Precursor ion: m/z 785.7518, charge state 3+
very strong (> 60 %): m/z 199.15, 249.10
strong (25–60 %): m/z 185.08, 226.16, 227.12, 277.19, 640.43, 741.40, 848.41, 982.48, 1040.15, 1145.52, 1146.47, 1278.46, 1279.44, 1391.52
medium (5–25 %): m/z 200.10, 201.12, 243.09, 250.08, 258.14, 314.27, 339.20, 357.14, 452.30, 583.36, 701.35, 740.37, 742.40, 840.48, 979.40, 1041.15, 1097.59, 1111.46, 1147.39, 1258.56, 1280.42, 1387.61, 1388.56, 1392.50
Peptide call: YLEEER(+10.01)PFAIEQVTGMLLAK(+8.01)
Reliability: 99%
Chemical formula: C94[13C]12H169N19[15N]6O32S; Theoretical neutral mass: 2354.2311 Da; Precursor error: +1.1 ppm; Share of listed intensity explained: 48%; From protein: Heat shock 70 kDa protein 4L (HSPA4L, O95757); Position in protein: 105-124; Organism: Homo sapiens; Measured neutral mass: 2354.234 Da
Fragment matches:
226.16  y_2
249.10  a_2
277.19  b_2
339.20  y_3
452.30  y_4
583.36  y_5
640.43  y_6
741.40  y_7
742.40  y_7 isotope
840.48  y_8
1040.15  y_18++
1097.59  y_10
1145.52  b_9
1146.47  b_9 isotope
1258.56  b_10
1387.61  b_11
1388.56  b_11 isotope

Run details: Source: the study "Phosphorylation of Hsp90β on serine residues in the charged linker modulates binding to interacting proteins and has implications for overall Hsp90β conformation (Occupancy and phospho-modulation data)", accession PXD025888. Species of origin: Homo sapiens. Mass spectrometer: Orbitrap Fusion. Low-resolution MS/MS; allow 0.5 m/z on fragment masses.